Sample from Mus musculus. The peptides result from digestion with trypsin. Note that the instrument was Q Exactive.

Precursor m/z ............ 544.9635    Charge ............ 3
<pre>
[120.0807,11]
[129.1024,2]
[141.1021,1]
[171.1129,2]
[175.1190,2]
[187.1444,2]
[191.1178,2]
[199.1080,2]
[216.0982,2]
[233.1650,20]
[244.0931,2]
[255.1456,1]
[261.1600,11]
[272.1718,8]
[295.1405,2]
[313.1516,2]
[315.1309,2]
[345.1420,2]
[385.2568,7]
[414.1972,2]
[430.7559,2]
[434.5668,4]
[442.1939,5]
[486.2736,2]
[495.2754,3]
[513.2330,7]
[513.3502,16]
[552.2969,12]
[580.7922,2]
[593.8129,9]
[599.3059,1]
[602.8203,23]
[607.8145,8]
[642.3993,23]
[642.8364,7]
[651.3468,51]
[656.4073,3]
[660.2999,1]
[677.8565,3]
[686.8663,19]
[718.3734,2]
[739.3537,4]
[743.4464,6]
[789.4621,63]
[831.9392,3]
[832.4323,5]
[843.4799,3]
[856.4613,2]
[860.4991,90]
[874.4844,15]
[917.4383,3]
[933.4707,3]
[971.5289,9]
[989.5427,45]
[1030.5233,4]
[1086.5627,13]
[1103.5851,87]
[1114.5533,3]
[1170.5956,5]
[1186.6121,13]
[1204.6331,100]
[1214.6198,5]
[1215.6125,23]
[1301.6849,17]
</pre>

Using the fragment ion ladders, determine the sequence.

From precursor m/z 544.9635 and charge 3+, the neutral mass comes to 1631.869 Da.

Beginning at water plus a proton (19.018), read the y ions from the C-terminus:
y1 175.1190: +156.1012 = R
y2 272.1718: +97.0528 = P
y3 385.2568: +113.0850 = L/I
y4 513.3502: +128.0934 = K
y5 642.3993: +129.0491 = E
y6 789.4621: +147.0628 = F
y7 860.4991: +71.0370 = A
y8 989.5427: +129.0436 = E
y9 1103.5851: +114.0424 = N
y10 1204.6331: +101.0480 = T
y11 1301.6849: +97.0518 = P
The whole peptide (MH+) lies 331.19 above the last y ion, matching a stretch of undetermined residues

Partial sequence: <331.19>PTNEAFEKLPR. Any L could be I.

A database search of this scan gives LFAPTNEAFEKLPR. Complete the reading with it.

331.19: LFA, 331.190 by calculation
Total: 1631.867 Da calculated, 1631.869 Da from the precursor.

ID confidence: 99%
Peak assignments: 175.1190 y1; 272.1718 y2; 385.2568 y3; 513.3502 y4; 642.3993 y5; 789.4621 y6; 860.4991 y7; 430.7559 y7^2; 989.5427 y8; 495.2754 y8^2; 1103.5851 y9; 552.2969 y9^2; 1204.6331 y10; 602.8203 y10^2; 1301.6849 y11; 651.3468 y11^2; 434.5668 y11^3; 686.8663 y12^2; 261.1600 b2; 255.1456 y2-NH3; 843.4799 y7-NH3; 971.5289 y8-H2O; 486.2736 y8-H2O^2; 1086.5627 y9-NH3; 1186.6121 y10-H2O; 593.8129 y10-H2O^2; 642.8364 y11-NH3^2; 677.8565 y12-H2O^2; 233.1650 a2; 171.1129 internal PT-CO; 199.1080 internal PT; 216.0982 internal TN; 244.0931 internal NE; 295.1405 internal PTN-H2O; 313.1516 internal PTN; 315.1309 internal NEA; 345.1420 internal TNE; 442.1939 internal PTNE; 513.2330 internal PTNEA; 660.2999 internal PTNEAF; 120.0807 imm(F)